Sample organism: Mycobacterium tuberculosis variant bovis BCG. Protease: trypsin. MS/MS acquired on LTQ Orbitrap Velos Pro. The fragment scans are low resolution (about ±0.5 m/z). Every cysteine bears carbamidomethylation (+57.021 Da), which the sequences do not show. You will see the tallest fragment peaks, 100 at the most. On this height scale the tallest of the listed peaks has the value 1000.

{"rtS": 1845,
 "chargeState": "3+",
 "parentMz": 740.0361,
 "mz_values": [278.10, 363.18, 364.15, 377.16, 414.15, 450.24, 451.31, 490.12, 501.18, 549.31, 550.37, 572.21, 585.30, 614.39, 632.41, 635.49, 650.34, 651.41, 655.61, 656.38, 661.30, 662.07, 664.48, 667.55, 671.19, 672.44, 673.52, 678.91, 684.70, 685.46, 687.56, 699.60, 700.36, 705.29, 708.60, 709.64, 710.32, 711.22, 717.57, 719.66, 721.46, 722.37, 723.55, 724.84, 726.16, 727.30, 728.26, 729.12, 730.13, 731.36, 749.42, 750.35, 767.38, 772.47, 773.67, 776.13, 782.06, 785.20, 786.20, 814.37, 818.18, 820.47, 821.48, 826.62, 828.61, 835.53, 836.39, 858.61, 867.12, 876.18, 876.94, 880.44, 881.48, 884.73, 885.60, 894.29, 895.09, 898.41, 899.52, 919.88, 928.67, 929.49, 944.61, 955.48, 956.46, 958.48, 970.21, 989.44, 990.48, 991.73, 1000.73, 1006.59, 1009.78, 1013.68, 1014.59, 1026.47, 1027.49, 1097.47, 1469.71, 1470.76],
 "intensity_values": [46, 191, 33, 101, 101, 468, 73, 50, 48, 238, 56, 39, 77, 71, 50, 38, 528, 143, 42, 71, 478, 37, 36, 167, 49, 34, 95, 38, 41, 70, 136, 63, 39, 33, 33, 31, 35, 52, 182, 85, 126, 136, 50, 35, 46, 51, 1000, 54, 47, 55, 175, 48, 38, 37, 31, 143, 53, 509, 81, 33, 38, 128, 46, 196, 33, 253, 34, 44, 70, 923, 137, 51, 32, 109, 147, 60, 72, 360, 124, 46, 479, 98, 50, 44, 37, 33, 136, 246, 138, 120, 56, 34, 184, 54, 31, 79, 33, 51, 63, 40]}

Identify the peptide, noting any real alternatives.
LSPDTAAEIGAADGEAVTVSTSR
P(correct): 0.99
Also possible: -

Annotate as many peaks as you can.
363.18  y3
450.24  y4
549.31  y5
650.34  y6
749.42  y7
820.47  y8
1006.59  y10
661.30  y14++
717.57  y15++
782.06  y16++
1009.78  y21++
585.30  b6
656.38  b7
898.41  b9
955.48  b10
1026.47  b11
1097.47  b12
1469.71  b16
785.20  b17++
835.53  b18++
884.73  b19++
928.67  b20++
731.36  y7-H2O
989.44  y10-NH3
767.38  b8-H2O
880.44  b9-H2O
776.13  b17-H2O++
826.62  b18-H2O++
876.18  b19-H2O++
970.21  b21-H2O++
364.15  y3 isotope
451.31  y4 isotope
550.37  y5 isotope
651.41  y6 isotope
750.35  y7 isotope
821.48  y8 isotope
881.48  b9-H2O isotope
899.52  b9 isotope
990.48  y10-NH3 isotope
1027.49  b11 isotope
1470.76  b16 isotope

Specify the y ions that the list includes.
y3, y4, y5, y6, y7, y8, y10, y14, y15, y16 and y21.

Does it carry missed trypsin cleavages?
None.

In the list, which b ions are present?
b6, b7, b9, b10, b11, b12, b16, b17, b18, b19 and b20.